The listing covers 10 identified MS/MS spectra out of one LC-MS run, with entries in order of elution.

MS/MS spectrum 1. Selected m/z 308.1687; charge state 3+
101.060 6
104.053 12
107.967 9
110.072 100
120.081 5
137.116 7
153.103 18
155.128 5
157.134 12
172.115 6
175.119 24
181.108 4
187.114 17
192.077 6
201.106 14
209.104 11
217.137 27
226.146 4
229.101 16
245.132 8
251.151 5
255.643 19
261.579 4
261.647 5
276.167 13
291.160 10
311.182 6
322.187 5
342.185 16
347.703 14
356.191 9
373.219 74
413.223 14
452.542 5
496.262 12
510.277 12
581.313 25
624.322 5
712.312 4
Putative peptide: PMLAHPTR 99%
Modifications: none | Error: -1.3 ppm | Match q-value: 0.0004
Peak identities:
m/z 175.119: y1
m/z 276.167: y2
m/z 373.219: y3
m/z 187.114: y3++
m/z 510.277: y4
m/z 255.643: y4++
m/z 581.313: y5
m/z 291.160: y5++
m/z 347.703: y6++
m/z 229.101: b2
m/z 342.185: b3
m/z 413.223: b4
m/z 356.191: y3-NH3
m/z 201.106: a2
m/z 181.108: int AH-CO
m/z 209.104: int AH
m/z 217.137: int ML-CO
m/z 245.132: int ML
m/z 322.187: int LAH
m/z 104.053: imm. M
m/z 110.072: imm. H

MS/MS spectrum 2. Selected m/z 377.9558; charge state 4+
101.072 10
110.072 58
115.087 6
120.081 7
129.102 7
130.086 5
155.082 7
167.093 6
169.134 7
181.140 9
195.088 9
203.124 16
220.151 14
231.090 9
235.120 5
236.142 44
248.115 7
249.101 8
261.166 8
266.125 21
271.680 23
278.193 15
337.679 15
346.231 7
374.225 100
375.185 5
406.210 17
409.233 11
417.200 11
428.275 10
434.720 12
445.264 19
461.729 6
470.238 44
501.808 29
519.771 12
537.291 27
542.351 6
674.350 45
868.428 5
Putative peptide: GR(+6.02)PGPVAGHHQMPR(+6.02) 99%
Modifications: a heavy SILAC label on R2 and a heavy SILAC label on R14 | Error: -2.7 ppm | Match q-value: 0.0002
Peak identities:
m/z 181.140: y1
m/z 278.193: y2
m/z 409.233: y3
m/z 537.291: y4
m/z 674.350: y5
m/z 337.679: y5++
m/z 406.210: y6++
m/z 868.428: y7
m/z 434.720: y7++
m/z 470.238: y8++
m/z 519.771: y9++
m/z 220.151: b2
m/z 374.225: b4
m/z 236.142: b5++
m/z 261.166: y2-NH3
m/z 461.729: y8-NH3++
m/z 203.124: b2-NH3
m/z 346.231: a4
m/z 155.082: int PG
m/z 167.093: int GH-CO
m/z 195.088: int GH
m/z 266.125: int HQ
m/z 101.072: imm. Q
m/z 110.072: imm. H

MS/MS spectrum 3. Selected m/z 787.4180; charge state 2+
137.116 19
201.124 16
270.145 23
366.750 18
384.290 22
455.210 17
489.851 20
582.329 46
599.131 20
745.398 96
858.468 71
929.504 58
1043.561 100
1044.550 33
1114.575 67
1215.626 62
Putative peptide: LSSATANALYSSNLR(+6.02) 99%
Modifications: a heavy SILAC label on R15 | Error: +0.7 ppm | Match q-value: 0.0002
Peak identities:
m/z 582.329: y5
m/z 745.398: y6
m/z 858.468: y7
m/z 929.504: y8
m/z 1043.561: y9
m/z 1114.575: y10
m/z 1215.626: y11
m/z 201.124: b2
m/z 270.145: b3-H2O

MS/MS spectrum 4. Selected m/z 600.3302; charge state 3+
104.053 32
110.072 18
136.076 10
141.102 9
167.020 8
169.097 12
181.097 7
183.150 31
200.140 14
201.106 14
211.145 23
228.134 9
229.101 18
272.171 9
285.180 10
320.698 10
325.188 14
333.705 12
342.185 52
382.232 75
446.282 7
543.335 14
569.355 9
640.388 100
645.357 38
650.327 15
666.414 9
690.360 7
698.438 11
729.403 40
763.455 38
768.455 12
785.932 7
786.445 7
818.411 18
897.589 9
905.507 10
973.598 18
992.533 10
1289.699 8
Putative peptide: MPLPAPSLSHQPPPAPR(+6.02) 99%
Modifications: a heavy SILAC label on R17 | Error: +1.8 ppm | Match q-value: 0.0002
Peak identities:
m/z 446.282: y4
m/z 543.335: y5
m/z 272.171: y5++
m/z 640.388: y6
m/z 320.698: y6++
m/z 905.507: y8
m/z 992.533: y9
m/z 1289.699: y12
m/z 645.357: y12++
m/z 729.403: y14++
m/z 229.101: b2
m/z 342.185: b3
m/z 201.106: a2
m/z 141.102: int PA-CO
m/z 169.097: int PA
m/z 183.150: int PL-CO
m/z 211.145: int PL
m/z 650.327: int PSLSHQ
m/z 104.053: imm. M
m/z 110.072: imm. H

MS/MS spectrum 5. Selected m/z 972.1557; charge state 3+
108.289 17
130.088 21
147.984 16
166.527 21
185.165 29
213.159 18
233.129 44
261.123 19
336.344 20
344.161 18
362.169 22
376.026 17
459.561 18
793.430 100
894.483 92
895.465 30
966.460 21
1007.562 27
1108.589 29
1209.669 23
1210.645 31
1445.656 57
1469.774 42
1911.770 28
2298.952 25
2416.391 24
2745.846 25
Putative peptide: IVQTYHVNM(+15.99)AGTNPYTTITPQEINGK(+8.01) 90%
Modifications: oxidation on M9 and a heavy SILAC label on K26 | Error: +1.1 ppm | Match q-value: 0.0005
Peak identities:
m/z 793.430: y7
m/z 894.483: y8
m/z 1007.562: y9
m/z 1108.589: y10
m/z 1209.669: y11
m/z 1469.774: y13
m/z 213.159: b2
m/z 1445.656: b13
m/z 185.165: a2
m/z 966.460: p-NH3+++
m/z 233.129: int PY-CO
m/z 261.123: int PY
m/z 344.161: int PYT-H2O
m/z 362.169: int PYT

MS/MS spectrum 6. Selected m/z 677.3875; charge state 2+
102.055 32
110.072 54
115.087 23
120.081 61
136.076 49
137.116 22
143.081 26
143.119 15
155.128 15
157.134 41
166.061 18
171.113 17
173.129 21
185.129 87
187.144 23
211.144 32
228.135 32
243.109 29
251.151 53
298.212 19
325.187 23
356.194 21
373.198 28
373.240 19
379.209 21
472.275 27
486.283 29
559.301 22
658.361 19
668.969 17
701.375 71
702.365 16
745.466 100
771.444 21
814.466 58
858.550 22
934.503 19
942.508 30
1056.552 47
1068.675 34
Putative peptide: LALNQISQISMK(+8.01) 99%
Modifications: a heavy SILAC label on K12 | Error: +2.0 ppm | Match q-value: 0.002
Peak identities:
m/z 155.128: y1
m/z 373.198: y3
m/z 486.283: y4
m/z 701.375: y6
m/z 814.466: y7
m/z 942.508: y8
m/z 1056.552: y9
m/z 185.129: b2
m/z 298.212: b3
m/z 137.116: y1-H2O
m/z 157.134: a2
m/z 356.194: int LNQ

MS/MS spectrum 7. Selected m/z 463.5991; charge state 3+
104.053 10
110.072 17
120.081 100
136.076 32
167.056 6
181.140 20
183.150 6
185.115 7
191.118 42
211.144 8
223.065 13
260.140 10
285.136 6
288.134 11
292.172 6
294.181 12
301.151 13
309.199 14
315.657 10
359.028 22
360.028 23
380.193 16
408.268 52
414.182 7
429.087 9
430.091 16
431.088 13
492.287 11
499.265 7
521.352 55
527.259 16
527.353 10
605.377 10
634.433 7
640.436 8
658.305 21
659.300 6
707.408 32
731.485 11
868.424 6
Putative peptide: IEHFMPLLVQR(+6.02) 99%
Modifications: a heavy SILAC label on R11 | Error: +0.9 ppm | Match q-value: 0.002
Peak identities:
m/z 181.140: y1
m/z 309.199: y2
m/z 408.268: y3
m/z 521.352: y4
m/z 634.433: y5
m/z 731.485: y6
m/z 380.193: b3
m/z 527.259: b4
m/z 658.305: b5
m/z 292.172: y2-NH3
m/z 499.265: a4
m/z 183.150: int PL-CO
m/z 211.144: int PL
m/z 285.136: int HF
m/z 104.053: imm. M
m/z 110.072: imm. H
m/z 120.081: imm. F

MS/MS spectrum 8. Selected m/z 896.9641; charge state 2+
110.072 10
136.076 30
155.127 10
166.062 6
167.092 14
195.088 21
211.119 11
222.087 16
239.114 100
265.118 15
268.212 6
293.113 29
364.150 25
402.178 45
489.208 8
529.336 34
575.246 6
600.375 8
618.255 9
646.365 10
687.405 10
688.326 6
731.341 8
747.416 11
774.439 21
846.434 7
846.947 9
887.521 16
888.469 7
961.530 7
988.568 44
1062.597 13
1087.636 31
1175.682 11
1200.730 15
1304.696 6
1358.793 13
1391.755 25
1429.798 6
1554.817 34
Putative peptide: THYSELTTLTSQYIK(+8.01) 99%
Modifications: a heavy SILAC label on K15 | Error: +0.1 ppm | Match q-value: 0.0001
Peak identities:
m/z 155.127: y1
m/z 268.212: y2
m/z 646.365: y5
m/z 747.416: y6
m/z 961.530: y8
m/z 1062.597: y9
m/z 1175.682: y10
m/z 1391.755: y12
m/z 1554.817: y13
m/z 846.434: y14++
m/z 239.114: b2
m/z 402.178: b3
m/z 489.208: b4
m/z 618.255: b5
m/z 731.341: b6
m/z 211.119: a2
m/z 110.072: imm. H
m/z 136.076: imm. Y

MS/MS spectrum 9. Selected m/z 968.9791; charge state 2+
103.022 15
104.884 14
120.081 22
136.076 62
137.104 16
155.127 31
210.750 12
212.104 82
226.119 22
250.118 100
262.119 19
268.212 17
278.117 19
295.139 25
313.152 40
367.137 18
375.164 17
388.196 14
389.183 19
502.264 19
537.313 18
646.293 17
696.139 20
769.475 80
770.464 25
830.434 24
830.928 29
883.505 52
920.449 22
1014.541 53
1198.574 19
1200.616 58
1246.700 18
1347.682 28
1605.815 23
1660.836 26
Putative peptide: NYPNTFWMNPQYLIK(+8.01) 99%
Modifications: a heavy SILAC label on K15 | Error: +0.2 ppm | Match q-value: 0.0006
Peak identities:
m/z 155.127: y1
m/z 268.212: y2
m/z 769.475: y6
m/z 883.505: y7
m/z 1014.541: y8
m/z 1200.616: y9
m/z 1347.682: y10
m/z 830.434: y13++
m/z 278.117: b2
m/z 375.164: b3
m/z 250.118: a2
m/z 212.104: int PN
m/z 226.119: int PQ
m/z 295.139: int PNT-H2O
m/z 313.152: int PNT
m/z 389.183: int PQY
m/z 502.264: int PQYL
m/z 646.293: int PNTFW
m/z 120.081: imm. F
m/z 136.076: imm. Y

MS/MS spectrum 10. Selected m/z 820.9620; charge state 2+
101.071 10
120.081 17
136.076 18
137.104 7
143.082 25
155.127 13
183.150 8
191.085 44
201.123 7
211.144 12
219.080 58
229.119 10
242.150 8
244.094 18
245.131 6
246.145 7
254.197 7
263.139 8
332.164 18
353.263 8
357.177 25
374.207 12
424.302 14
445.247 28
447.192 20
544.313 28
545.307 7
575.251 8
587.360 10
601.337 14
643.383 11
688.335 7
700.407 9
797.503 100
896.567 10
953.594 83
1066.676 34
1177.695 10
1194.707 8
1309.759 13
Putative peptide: SMLDQLGVPLYAVVK(+8.01) 99%
Modifications: a heavy SILAC label on K15 | Error: -0.3 ppm | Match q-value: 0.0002
Peak identities:
m/z 155.127: y1
m/z 254.197: y2
m/z 353.263: y3
m/z 424.302: y4
m/z 587.360: y5
m/z 797.503: y7
m/z 896.567: y8
m/z 953.594: y9
m/z 1066.676: y10
m/z 1309.759: y12
m/z 219.080: b2
m/z 332.164: b3
m/z 447.192: b4
m/z 575.251: b5
m/z 688.335: b6
m/z 1177.695: y11-NH3
m/z 191.085: a2
m/z 183.150: int PL-CO
m/z 201.123: int LD-CO
m/z 211.144: int PL
m/z 229.119: int LD
m/z 242.150: int QL
m/z 244.094: int DQ
m/z 245.131: int ML
m/z 357.177: int LDQ
m/z 374.207: int PLY
m/z 445.247: int PLYA
m/z 544.313: int PLYAV
m/z 643.383: int PLYAVV
m/z 101.071: imm. Q
m/z 136.076: imm. Y

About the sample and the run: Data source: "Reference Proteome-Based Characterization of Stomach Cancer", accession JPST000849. Sample source (organism): Homo sapiens. Quantitative proteomic characterization of stomach (gastric) cancer cell lines using a SILAC-labelled reference proteome as an internal standard. Several gastric cancer cell lines (SNU-1, SNU-5, SNU-16, MKN-45, MKN-74) were analysed with replicates and peptide fractionation. Peptides were produced with trypsin as the protease. Fragmentation: HCD; instrument: Q Exactive.